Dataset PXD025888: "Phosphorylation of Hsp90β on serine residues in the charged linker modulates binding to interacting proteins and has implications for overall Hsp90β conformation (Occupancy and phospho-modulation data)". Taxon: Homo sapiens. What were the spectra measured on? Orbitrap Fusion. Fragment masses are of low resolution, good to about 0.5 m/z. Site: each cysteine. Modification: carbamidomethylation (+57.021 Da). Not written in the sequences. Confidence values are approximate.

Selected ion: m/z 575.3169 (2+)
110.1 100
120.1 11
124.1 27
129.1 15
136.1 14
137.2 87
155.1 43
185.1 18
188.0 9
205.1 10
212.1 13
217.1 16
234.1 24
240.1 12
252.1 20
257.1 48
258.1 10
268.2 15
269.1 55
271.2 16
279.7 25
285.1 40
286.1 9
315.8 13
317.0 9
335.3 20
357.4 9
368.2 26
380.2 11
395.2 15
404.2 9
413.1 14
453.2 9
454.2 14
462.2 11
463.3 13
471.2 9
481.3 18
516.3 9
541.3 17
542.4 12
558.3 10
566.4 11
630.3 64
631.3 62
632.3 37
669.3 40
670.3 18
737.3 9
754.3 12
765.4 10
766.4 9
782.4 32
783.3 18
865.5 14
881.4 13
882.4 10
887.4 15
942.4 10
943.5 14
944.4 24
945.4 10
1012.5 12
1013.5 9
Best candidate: HFQQQLVNK(+8.01) (confidence 99%)
Chemical formula: C45[13C]6H80N14[15N]2O14
Precursor mass error: +0.9 ppm
Share of listed intensity explained: 43%
Source protein: FAST kinase domain-containing protein 1, mitochondrial (FASTKD1, Q53R41)
Organism: Homo sapiens
Interpreted peaks:
| m/z | ion |
|---|---|
| 155.1 | y1 +K(+8.01) |
| 269.1 | y2 +N |
| 368.2 | y3 +V |
| 481.3 | y4 +L |
| 737.3 | y6 +QQ |
| 865.5 | y7 +Q |
| 1012.5 | y8 +F |
| 285.1 | b2 +HF |
| 413.1 | b3 +Q |
| 541.3 | b4 +Q |
| 669.3 | b5 +Q |
| 782.4 | b6 +L |
| 881.4 | b7 +V |
| 137.2 | y1-H2O |
| 252.1 | y2-NH3 |
| 395.2 | b3-H2O |
| 765.4 | b6-NH3 |
| 257.1 | a2 |
| 566.4 | parent-H2O++ |
| 120.1 | imm F |
| 670.3 | b5 isotope |
| 783.3 | b6 isotope |
| 1013.5 | y8 isotope |